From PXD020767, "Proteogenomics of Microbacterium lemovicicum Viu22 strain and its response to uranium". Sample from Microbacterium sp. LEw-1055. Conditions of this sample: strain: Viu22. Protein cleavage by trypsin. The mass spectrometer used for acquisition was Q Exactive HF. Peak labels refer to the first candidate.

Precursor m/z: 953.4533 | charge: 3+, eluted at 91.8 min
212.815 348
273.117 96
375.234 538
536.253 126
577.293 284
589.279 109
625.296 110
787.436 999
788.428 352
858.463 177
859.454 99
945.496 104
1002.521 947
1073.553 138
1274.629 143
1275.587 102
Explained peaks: 273.117 is internal SGQ, 375.234 is y3, 536.253 is b5-H2O, 577.293 is y5, 625.296 is b6, 858.463 is y8, 945.496 is y9, 1002.521 is y10, 1073.553 is y11, 1274.629 is y13
Shortlist: {"GFFTTAISESGQESAASNAGSAPISDSLR": "90%"}
Modified residues: none
Theoretical neutral mass: 2857.3366 Da
Mass error: +0.5 ppm
Cleavages seen: 8 of 28
Neutral mass: 2857.338 Da
Residues whose order the peaks leave open: G1-A6, I7-A16, S17-N18, A22-I24, S25-D26, S27-R29